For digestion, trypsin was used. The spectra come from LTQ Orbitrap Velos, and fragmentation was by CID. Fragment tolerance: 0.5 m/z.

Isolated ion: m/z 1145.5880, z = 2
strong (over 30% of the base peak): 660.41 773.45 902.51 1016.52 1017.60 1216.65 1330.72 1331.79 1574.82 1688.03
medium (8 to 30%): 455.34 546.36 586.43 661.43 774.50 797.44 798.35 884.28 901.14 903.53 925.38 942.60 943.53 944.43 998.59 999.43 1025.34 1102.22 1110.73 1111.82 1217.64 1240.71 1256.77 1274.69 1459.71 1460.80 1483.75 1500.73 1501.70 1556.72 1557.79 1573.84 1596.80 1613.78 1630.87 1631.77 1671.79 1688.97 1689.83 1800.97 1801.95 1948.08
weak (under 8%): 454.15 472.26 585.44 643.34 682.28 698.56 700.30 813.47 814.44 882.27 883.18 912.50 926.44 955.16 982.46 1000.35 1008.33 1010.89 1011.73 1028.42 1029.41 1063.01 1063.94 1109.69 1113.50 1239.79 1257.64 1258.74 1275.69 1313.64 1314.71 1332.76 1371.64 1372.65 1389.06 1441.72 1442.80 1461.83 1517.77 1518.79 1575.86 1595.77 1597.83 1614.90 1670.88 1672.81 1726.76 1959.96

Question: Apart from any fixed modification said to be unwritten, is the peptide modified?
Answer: Negative.

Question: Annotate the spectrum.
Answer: {"y9": 1016.52, "y12": 1330.72, "y6": 660.41, "y11": 1216.65, "y15": 1688.03, "y9 isotope": 1017.60, "y7": 773.45, "y8": 902.51, "y12 isotope": 1331.79, "y14 isotope": 1574.82, "y14": 1573.84, "y15 isotope": 1688.97, "y13": 1459.71, "b13-NH3": 1500.73, "b14-NH3": 1613.78, "y13 isotope": 1460.80, "b8-NH3": 943.53, "y8 isotope": 903.53, "y18++": 1025.34, "y11 isotope": 1217.64, "y5": 546.36, "b13-NH3 isotope": 1501.70, "y16 isotope": 1801.95, "y9-H2O": 998.59, "y16": 1800.97, "y7 isotope": 774.50, "b8-NH3 isotope": 944.43, "y6 isotope": 661.43, "b14": 1630.87, "b14 isotope": 1631.77, "y14-NH3": 1556.72, "b5-NH3": 586.43, "b8-H2O": 942.60, "y14-NH3 isotope": 1557.79, "y17": 1948.08, "y16++": 901.14, "b11": 1274.69, "b6-NH3": 700.30, "y13-NH3": 1442.80, "y13-H2O": 1441.72, "y15-NH3": 1670.88, "y12-NH3 isotope": 1314.71, "y12-NH3": 1313.64, "y6-NH3": 643.34, "b11 isotope": 1275.69, "b12-NH3 isotope": 1372.65, "b12-NH3": 1371.64, "b5-H2O": 585.44, "b7-H2O": 813.47, "b4-H2O": 472.26, "b14-NH3 isotope": 1614.90, "b13": 1517.77, "b17": 1959.96, "b13 isotope": 1518.79, "b15-H2O": 1726.76}

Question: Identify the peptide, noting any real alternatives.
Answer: QITFLNNENSLNEINSQIAK
Posterior probability: 99%
Next best: none

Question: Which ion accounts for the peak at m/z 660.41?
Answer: m/z 660.41 = y6; the last 6 residues (NSQIAK), charge 1+.

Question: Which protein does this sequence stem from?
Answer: DUF31 domain-containing protein (mhp244, Q601F8, Mesomycoplasma hyopneumoniae), residues 123 to 142.